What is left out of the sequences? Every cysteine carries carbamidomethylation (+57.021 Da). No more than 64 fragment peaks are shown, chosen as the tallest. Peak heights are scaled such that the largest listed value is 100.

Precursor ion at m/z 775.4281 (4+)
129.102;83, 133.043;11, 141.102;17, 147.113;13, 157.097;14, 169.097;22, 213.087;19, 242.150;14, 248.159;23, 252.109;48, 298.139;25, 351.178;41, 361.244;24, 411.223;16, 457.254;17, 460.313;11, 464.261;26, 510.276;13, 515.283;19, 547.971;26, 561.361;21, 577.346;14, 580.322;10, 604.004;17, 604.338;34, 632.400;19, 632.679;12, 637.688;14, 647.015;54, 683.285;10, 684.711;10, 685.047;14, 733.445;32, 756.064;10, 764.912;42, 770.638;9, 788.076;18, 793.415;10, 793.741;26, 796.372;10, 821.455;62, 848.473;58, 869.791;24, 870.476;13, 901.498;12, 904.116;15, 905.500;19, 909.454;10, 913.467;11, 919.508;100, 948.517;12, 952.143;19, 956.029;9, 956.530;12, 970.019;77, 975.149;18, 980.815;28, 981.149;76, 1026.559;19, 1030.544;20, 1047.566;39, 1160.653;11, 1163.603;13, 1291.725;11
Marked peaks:
- 129.102: y(1)-18
- 141.102: int. PA-28
- 147.113: y(1)
- 169.097: int. PA
- 242.150: int. LQ
- 248.159: y(2)
- 252.109: b(2)
- 298.139: int. PAE
- 351.178: b(3)
- 361.244: y(3)
- 411.223: int. LPAE
- 457.254: b(8)^2
- 460.313: y(4)
- 464.261: b(4)
- 510.276: b(13)^3
- 515.283: y(10)-18^2
- 547.971: b(14)^3
- 561.361: y(5)
- 577.346: b(5)
- 580.322: b(15)^3
- 604.004: b(16)^3
- 604.338: b(16)^3 13C
- 632.400: y(6)
- 647.015: b(17)^3
- 684.711: b(18)^3
- 685.047: b(18)^3 13C
- 733.445: y(7)
- 764.912: b(13)^2
- 821.455: b(14)^2
- 848.473: y(8)
- 901.498: y(9)-18
- 905.500: b(16)^2
- 919.508: y(9)
- 970.019: b(17)^2
- 1026.559: b(18)^2
- 1030.544: y(10)-17
- 1047.566: y(10)
- 1160.653: y(11)
Top candidate: (carb)-AHVLLQAHLSRMQLPAELQADTATVLTK
ID confidence: 70%
Neutral mass: 3097.683 Da

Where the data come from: Sample organism: Trichoplusia ni. Sample conditions: strain: High Five cells; material: purified recombinant human UBR4/KCMF1/CALM1 complex with copurified insect proteins; extract: HisTrap affinity and size-exclusion purification. The proteins underwent trypsin digestion. Instrument used: Orbitrap Exploris 480. Fragmentation used: HCD.